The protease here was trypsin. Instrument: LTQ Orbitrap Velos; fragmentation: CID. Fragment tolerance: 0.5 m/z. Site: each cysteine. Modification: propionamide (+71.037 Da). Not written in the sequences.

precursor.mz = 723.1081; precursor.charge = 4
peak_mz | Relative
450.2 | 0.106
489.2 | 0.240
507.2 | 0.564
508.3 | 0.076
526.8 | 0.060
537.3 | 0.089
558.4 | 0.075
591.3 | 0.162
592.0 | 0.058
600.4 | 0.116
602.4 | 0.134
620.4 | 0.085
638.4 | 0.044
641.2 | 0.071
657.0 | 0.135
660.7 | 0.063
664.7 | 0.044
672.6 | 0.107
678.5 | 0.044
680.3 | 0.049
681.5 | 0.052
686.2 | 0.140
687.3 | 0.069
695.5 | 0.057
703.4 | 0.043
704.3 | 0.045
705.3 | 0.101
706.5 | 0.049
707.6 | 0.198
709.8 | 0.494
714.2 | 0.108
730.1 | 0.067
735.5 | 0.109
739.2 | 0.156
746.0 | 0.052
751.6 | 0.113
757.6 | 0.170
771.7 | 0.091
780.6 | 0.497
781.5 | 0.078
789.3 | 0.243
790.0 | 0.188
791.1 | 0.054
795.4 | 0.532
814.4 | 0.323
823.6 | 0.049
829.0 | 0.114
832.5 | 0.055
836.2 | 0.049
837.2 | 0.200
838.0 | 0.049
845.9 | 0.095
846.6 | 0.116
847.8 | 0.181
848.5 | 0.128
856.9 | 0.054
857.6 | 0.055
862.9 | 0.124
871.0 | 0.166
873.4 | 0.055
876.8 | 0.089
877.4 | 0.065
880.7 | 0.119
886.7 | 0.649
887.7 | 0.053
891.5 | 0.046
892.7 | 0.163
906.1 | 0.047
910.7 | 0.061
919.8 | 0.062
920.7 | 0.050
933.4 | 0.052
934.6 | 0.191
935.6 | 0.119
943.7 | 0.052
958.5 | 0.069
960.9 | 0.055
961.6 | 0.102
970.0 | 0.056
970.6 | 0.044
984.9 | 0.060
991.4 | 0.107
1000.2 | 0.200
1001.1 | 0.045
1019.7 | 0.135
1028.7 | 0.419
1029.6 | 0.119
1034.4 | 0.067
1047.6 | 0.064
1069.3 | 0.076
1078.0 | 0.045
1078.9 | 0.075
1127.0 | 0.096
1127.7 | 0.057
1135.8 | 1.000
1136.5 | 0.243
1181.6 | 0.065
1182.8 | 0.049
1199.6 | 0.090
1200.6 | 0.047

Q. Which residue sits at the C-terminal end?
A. Arginine, symbol R.

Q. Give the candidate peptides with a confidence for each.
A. LTATDGQTYTFITDNDKIGVDLGTSSR [0.99]

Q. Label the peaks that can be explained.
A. 1135.8 (b21 2+), 507.2 (y5), 780.6 (y15-H2O 2+), 1028.7 (b19 2+), 789.3 (y15 2+), 489.2 (y5-H2O), 1000.2 (b18 2+), 707.6 (b13 2+), 934.6 (b17-H2O 2+ or b9-NH3), 892.7 (y25 3+), 739.2 (y14 2+), 1019.7 (b19-H2O 2+), 602.4 (y6-H2O), 735.5 (y7), 450.2 (y4), 845.9 (y16 2+), 1199.6 (b11), 620.4 (y6), 508.3 (y5 13C), 1034.4 (b10-H2O), 970.0 (y18 2+), 873.4 (y9-H2O), 681.5 (y13 2+), 1200.6 (b11 13C), 891.5 (y9)

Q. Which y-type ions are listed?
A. y4, y5, y6, y7, y9, y13, y14, y15, y16, y18 and y25.